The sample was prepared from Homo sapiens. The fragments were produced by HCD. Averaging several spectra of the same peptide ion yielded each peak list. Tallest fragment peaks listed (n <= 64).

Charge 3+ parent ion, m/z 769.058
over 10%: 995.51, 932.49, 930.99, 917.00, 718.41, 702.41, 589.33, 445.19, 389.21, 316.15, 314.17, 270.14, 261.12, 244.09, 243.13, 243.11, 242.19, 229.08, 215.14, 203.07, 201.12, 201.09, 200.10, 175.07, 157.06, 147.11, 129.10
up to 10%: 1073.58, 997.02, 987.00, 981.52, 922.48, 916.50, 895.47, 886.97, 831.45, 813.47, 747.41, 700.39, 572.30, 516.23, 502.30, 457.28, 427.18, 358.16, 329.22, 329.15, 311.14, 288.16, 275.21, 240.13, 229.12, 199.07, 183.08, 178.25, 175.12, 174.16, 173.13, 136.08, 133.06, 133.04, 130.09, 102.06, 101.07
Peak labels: 133.06 is y1; 261.12 is y2; 389.21 is y3; 502.30 is y4; 589.33 is y5; 702.41 is y6; 1073.58 is y9; 831.45 is y14^2+; 895.47 is y15^2+; 930.99 is y16^2+; 995.51 is y17^2+; 203.07 is b2; 316.15 is b3; 445.19 is b4; 516.23 is b5; 243.11 is y2-18; 244.09 is y2-17; 572.30 is y5-17; 886.97 is y15-17^2+; 922.48 is y16-17^2+; 987.00 is y17-17^2+; 427.18 is b4-18; 175.07 is a2; 288.16 is a3; 173.13 is internal-SL-28; 183.08 is internal-EA-18; 200.10 is internal-AQ; 201.09 is internal-EA; 201.12 is internal-SL; 215.14 is internal-LE-28; 229.12 is internal-DL; 242.19 is internal-LK; 243.13 is internal-LE; 311.14 is internal-EAQ-18; 314.17 is internal-LEA; 329.15 is internal-EAQ; 329.22 is internal-SLK; 358.16 is internal-DLE; 457.28 is internal-SLKQ; 101.07 is immonium Q; 102.06 is immonium E
What it could be:
1. SDLEAQMESLKEELLSLKQN - 99%
Elemental formula: C97H165N25O37S
Monoisotopic mass: 2304.1519 Da
Cleavages seen: 12 of 19
Protein: Keratin, type I cuticular Ha3-II (KRT33B, Q14525)
Protein positions: 174-193
Species: Homo sapiens
Order not fixed by the main ion series: S1-D2, M7-K11, E12-L14